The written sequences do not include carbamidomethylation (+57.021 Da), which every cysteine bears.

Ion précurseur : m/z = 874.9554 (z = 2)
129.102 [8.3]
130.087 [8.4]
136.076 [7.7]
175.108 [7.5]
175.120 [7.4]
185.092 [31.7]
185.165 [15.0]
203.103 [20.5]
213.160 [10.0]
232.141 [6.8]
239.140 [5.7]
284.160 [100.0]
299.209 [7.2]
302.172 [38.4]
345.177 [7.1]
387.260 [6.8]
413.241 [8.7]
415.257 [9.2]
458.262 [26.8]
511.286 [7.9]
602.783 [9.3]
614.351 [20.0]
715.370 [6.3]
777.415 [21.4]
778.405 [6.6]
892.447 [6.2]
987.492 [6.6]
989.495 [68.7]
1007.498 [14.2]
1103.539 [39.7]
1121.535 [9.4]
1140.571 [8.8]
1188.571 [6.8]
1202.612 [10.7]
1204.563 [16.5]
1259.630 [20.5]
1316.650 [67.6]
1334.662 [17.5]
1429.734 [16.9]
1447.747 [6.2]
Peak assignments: [(284.160, "b3-H2O"), (989.495, "y9-H2O"), (1316.650, "y13-H2O"), (1103.539, "y10-H2O"), (302.172, "b3"), (185.092, "b2-H2O"), (458.262, "y4-H2O"), (777.415, "y7-H2O"), (203.103, "b2"), (1259.630, "y12-H2O"), (614.351, "y6-H2O"), (1334.662, "y13"), (1429.734, "y14-H2O"), (185.165, "internal-VI-CO"), (1007.498, "y9"), (1202.612, "y11-H2O"), (213.160, "internal-VI"), (415.257, "b4"), (130.087, "y1-NH3"), (129.102, "y1-H2O"), (511.286, "b6-H2O"), (136.076, "immonium Y"), (175.108, "a2"), (345.177, "y3-H2O"), (387.260, "a4"), (778.405, "y7-NH3"), (715.370, "y14-H2O²⁺"), (1447.747, "y14"), (892.447, "y8-H2O")]
Rank 1: TTVIGGVNPDYGVLTDK
Match confidence: fairly confident
Mods: none
Elemental formula: C77H125N19O27
Calculated monoisotopic mass: 1747.8992 Da
Precursor error: -1.7 ppm
Matched intensity: 87%
Bonds covered: 4 of 16
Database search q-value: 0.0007
Observed mass: 1747.896 Da

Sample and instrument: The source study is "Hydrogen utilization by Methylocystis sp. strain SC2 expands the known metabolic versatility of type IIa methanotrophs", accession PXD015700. Origin (species): Methylocystis hydrogenophila. Sample conditions: strain: SC2; material: cells. Digestion of the proteins employed trypsin. MS used: Q Exactive.